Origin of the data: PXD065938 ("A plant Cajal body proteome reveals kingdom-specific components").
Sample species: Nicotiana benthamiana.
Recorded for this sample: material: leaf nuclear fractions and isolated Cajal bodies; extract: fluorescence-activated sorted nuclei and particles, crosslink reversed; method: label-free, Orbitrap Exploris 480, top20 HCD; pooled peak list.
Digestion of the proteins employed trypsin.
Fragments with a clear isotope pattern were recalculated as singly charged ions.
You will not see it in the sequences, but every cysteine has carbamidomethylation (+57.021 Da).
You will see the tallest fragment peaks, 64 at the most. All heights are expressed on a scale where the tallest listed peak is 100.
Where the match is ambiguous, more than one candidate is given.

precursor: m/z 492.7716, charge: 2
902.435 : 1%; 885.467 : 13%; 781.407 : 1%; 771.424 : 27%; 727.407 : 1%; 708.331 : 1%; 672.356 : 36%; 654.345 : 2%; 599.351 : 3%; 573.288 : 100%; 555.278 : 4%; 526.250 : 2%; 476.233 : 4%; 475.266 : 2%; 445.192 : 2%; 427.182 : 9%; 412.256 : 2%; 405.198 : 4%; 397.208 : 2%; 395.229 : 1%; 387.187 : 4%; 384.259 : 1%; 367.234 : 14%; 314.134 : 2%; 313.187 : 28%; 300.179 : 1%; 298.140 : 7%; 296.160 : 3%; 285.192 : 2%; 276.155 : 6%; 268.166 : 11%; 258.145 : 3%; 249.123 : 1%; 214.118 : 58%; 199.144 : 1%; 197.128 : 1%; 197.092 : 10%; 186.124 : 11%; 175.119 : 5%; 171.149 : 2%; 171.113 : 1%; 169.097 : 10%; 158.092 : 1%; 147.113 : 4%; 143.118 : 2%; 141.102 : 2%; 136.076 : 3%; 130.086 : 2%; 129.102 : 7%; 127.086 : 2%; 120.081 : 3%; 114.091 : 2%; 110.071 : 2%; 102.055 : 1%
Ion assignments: immonium E = 102.055; y1-18 = 129.102; y1-17 = 130.086; int. PA-28 = 141.102; y1 = 147.113; int. PA = 169.097; int. VV-28 = 171.149; a2 = 186.124; b2-17 = 197.092; int. VP = 197.128; int. VV = 199.144; b2 = 214.118; y2-18 = 258.145; int. VPA = 268.166; y2 = 276.155; a3 = 285.192; b3-17 = 296.160; int. PAE = 298.140; b3 = 313.187; int. VVPA = 367.234; a4 = 384.259; y3-18 = 387.187; b4-17 = 395.229; int. VPAE = 397.208; y3 = 405.198; b4 = 412.256; int. PAEE = 427.182; y4 = 476.233; y5-18 = 555.278; y5 = 573.288; y6-18 = 654.345; y6 = 672.356; y7 = 771.424; y8 = 885.467
Best hit: VNVVPAEEK, confident
Mods: none
Calculated monoisotopic mass: 983.5288 Da
Matched intensity: 91%
Backbone bonds with an ion: 8 of 8
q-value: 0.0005
Observed mass: 983.529 Da